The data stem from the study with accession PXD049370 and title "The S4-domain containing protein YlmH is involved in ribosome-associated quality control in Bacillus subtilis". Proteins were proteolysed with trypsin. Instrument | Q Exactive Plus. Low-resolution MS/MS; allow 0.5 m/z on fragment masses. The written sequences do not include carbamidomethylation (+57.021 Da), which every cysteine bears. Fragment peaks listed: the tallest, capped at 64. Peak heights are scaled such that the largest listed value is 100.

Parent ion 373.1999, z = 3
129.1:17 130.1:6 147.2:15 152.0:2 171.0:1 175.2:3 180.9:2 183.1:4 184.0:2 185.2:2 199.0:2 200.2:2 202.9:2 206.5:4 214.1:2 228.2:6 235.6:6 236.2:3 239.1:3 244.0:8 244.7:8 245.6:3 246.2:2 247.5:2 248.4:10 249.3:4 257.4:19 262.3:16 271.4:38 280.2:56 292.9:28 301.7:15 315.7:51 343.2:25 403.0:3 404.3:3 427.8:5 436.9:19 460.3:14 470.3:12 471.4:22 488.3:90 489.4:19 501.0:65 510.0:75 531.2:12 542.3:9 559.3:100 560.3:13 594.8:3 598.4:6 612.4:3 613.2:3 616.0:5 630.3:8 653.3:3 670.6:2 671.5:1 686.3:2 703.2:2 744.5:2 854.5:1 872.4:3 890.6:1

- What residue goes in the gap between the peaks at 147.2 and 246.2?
  The match is valine (V): gap 99.0, residue mass 99.1.

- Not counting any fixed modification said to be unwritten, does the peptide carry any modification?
  None to report.

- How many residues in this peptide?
  Peptide length = 10 residues.

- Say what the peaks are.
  {"147.2": "y1 +K", "246.2": "y2 +V", "488.3": "y4 +QN", "244.7": "y4^2", "510.0": "y9^2", "343.2": "b3 +VKD", "630.3": "b6 +SEA", "315.7": "b6^2", "872.4": "b8 +QN", "129.1": "y1-H2O", "470.3": "y4-H2O", "471.4": "y4-NH3", "427.8": "b8-H2O^2", "280.2": "y5^2 or b5^2", "436.9": "b8^2 or y8-H2O^2", "542.3": "y5-NH3 or b5-NH3", "559.3": "y5 or b5", "489.4": "y4 M+1"}

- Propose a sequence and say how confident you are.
  #1 VKDSEAQNVK (prob. 0.99)

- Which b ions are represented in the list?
  b3, b6 and b8.